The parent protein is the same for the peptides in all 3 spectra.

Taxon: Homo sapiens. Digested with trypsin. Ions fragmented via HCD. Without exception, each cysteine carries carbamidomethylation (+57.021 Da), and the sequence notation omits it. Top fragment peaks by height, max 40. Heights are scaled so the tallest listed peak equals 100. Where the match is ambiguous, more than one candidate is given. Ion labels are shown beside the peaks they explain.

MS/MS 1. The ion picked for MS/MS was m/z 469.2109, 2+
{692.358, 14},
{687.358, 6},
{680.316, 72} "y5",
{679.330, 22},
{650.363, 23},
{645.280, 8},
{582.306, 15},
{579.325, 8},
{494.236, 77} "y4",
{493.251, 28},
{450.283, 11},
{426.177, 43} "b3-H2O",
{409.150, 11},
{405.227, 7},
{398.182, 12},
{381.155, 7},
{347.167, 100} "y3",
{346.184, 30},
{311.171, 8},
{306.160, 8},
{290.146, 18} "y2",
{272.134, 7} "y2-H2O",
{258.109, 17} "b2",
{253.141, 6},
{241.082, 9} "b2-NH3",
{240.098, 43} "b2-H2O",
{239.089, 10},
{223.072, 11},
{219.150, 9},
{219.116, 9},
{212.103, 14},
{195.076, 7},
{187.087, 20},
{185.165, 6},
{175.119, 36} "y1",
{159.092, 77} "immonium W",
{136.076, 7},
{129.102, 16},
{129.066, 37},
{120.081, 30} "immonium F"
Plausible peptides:
1) EQWFGN(deam)R, 0.99

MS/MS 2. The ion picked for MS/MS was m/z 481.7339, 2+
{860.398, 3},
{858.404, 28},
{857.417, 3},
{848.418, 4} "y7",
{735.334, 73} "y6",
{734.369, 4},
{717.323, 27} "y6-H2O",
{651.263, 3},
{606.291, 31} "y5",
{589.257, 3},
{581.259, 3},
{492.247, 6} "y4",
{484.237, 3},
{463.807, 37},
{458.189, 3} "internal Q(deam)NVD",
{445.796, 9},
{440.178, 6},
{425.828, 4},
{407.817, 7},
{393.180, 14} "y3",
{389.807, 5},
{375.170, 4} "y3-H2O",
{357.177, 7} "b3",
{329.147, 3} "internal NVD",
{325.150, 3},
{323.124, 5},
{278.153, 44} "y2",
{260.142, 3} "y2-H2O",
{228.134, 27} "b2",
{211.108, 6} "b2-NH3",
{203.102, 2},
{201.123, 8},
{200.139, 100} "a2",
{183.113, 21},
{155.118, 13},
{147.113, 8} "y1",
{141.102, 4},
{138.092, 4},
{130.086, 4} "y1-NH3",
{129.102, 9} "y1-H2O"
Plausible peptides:
1) NLQ(deam)NVDMK, 0.99

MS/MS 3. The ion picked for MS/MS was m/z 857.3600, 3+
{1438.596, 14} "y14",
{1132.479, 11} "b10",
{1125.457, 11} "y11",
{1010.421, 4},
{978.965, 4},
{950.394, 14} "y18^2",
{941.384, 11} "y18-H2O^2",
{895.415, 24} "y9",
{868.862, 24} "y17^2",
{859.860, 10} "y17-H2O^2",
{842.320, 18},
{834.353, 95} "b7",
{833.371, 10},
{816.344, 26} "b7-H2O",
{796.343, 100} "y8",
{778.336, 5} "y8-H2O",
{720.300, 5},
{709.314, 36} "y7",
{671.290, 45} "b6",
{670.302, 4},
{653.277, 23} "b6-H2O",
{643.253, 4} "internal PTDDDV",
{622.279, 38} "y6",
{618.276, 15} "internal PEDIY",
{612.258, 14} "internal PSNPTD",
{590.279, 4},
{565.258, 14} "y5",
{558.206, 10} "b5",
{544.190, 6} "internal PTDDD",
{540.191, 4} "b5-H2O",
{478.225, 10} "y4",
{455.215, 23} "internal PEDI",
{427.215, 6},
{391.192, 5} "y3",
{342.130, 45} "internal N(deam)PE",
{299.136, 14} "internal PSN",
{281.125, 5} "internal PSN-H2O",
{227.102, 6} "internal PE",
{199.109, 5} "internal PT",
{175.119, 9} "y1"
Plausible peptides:
1) TN(deam)PEDIYPSNPTDDDVSSGSSSER, 0.99

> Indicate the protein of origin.
CD44 antigen (CD44, P16070).

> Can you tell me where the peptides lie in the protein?
TNPEDIYPSNPTDDDVSSGSSSER (163-186), EQWFGNR (401-407), NLQNVDMK (732-739).

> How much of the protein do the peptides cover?
Coverage = 39/742 residues = 5%.